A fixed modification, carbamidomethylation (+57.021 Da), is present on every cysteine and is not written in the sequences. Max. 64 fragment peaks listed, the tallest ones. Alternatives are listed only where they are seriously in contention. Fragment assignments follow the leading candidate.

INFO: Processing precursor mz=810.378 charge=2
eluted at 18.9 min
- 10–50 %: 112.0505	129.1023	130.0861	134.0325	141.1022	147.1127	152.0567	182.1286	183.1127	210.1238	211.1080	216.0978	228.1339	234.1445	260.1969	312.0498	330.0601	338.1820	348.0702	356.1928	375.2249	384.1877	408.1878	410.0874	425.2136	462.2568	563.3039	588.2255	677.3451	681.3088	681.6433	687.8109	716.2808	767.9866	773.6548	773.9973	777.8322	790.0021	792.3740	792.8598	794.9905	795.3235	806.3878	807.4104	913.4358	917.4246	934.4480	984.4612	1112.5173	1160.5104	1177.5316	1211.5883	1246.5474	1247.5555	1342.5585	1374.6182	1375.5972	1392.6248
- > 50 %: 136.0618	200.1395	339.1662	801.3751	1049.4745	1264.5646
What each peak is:
801.3751 precursor-18(2+)
1264.5646 y11
1049.4745 y9
200.1395 a2
339.1662 b3-17
228.1339 b2
260.1969 y2
1375.5972 y12-17
147.1127 y1
129.1023 y1-18
1392.6248 y12
806.3878 y7
356.1928 b3
462.2568 y4
934.4480 y8
677.3451 y6
210.1238 b2-18
338.1820 b3-18
130.0861 y1-17
917.4246 y8-17
1342.5585 b12-18
1177.5316 y10
216.0978 int(QS)
563.3039 y5
687.8109 y12-18(2+)
211.1080 b2-17
1374.6182 y12-18
1247.5555 y11-18+i
375.2249 y3
1160.5104 y10-17
1246.5474 y11-18
425.2136 b4-18
First choice: QVQSQDQENTSDLK
Reliability: 0.99
Calculated mass: 1618.7435 Da
Bonds covered: 12 of 13
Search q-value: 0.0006
Organism: Mus musculus
Measured neutral mass: 1618.741 Da
Residues the ladder does not order: Q1-V2

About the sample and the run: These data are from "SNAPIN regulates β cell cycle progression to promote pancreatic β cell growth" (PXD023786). Organism of origin: Mus musculus. Recorded for this sample: strain: Min6; material: pancreatic beta cell line cells; treatment: anti-Flag pull-down; extract: Flag immunoprecipitation eluate. Proteolytic enzyme: trypsin. The spectra come from Orbitrap Fusion Lumos, and fragmentation was by HCD.